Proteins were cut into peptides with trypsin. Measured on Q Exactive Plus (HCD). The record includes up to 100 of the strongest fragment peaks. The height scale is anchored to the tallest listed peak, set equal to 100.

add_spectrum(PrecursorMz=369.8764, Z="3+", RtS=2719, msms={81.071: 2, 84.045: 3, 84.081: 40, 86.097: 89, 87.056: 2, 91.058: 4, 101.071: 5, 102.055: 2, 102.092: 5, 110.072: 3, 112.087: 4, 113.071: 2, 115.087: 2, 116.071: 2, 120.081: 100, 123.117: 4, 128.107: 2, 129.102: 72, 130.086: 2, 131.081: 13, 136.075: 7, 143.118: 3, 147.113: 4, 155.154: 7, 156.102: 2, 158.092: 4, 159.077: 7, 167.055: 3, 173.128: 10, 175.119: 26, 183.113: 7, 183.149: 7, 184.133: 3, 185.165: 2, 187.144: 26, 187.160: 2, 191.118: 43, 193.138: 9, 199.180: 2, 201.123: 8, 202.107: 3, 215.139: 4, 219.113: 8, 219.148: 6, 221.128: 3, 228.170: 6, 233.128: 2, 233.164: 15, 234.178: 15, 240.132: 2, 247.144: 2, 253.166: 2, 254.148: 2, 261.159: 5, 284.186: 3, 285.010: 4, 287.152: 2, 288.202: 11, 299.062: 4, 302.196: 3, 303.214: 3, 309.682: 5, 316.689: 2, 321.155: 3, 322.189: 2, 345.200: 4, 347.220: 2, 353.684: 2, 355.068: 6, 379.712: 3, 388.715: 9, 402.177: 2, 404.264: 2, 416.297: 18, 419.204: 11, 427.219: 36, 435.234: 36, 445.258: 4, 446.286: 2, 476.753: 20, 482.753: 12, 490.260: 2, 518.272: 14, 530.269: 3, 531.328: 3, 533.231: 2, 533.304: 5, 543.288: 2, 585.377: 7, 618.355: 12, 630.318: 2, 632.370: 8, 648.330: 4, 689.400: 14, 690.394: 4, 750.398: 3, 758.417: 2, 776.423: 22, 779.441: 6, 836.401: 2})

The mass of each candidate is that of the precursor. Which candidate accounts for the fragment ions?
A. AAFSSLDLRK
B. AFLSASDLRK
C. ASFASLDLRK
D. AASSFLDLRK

Answer: B
The number of matched b and y ions is 4 for A, 13 for B, 5 for C and 4 for D.

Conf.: 99%
Fragment annotation: 84.081 imm K-NH3, 86.097 imm L/I, 112.087 imm R-NH3, 120.081 imm F, 129.102 y1-H2O+, 130.086 y1-NH3+, 147.113 y1+, 191.118 a2+, 219.113 b2+, 303.214 y2+, 309.682 y5++, 345.200 y6++, 379.712 y7-H2O++, 388.715 y7++, 416.297 y3+, 445.258 y8++, 490.260 b5+, 531.328 y4+, 618.355 y5+, 689.400 y6+, 758.417 y7-H2O+, 776.423 y7+